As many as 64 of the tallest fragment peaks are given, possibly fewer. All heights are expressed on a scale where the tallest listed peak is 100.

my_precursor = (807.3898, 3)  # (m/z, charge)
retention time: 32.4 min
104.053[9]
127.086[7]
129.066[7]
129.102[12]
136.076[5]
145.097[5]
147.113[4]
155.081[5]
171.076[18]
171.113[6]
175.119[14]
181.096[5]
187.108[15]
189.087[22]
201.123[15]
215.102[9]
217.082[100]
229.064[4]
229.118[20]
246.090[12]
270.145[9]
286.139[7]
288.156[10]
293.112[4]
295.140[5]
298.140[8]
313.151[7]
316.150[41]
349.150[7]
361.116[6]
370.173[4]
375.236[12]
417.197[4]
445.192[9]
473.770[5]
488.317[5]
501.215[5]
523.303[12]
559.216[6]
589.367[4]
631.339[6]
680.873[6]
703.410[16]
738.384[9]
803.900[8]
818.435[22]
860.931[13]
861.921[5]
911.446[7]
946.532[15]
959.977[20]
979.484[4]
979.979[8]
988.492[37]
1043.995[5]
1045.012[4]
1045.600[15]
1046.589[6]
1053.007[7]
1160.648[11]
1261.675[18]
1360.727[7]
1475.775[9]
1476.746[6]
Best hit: TDVEGPTNMDVTDVKDNTITVR
Confidence in the match: 99%
Precursor error: -2.5 ppm
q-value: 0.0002
Measured neutral mass: 2419.148 Da
Residues whose order the peaks leave open: T1-D2, T12-D13, T20-V21
Assigned peaks:
  104.053 imm(M)
  127.086 int GP-CO
  155.081 int GP
  175.119 y_1
  187.108 int DV-CO
  189.087 a_2
  201.123 int VT
  215.102 int DV
  217.082 b_2
  229.118 int VE
  246.090 int NM
  286.139 int VEG
  288.156 a_3
  295.140 int PTN-H2O
  298.140 b_3-H2O
  313.151 int PTN
  316.150 b_3
  361.116 int NMD
  370.173 int GPTN
  375.236 y_3
  417.197 a_4
  445.192 b_4
  473.770 y_8++
  488.317 y_4
  523.303 y_9++
  559.216 int PTNMD
  589.367 y_5
  631.339 y_11++
  680.873 y_12++
  703.410 y_6
  738.384 y_13++
  803.900 y_14++
  818.435 y_7
  860.931 y_15++
  911.446 y_16++
  946.532 y_8
  959.977 y_17++
  979.484 y_18-H2O++
  979.979 y_18-NH3++
  988.492 y_18++
  1045.600 y_9
  1053.007 y_19++
  1261.675 y_11
  1475.775 y_13

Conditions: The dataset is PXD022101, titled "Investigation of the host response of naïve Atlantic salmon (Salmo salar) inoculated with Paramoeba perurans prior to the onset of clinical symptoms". The biological source of the sample is Salmo salar. Experimental condition: material: blood serum. The protease used was trypsin. Instrument: Q Exactive; fragmentation: HCD.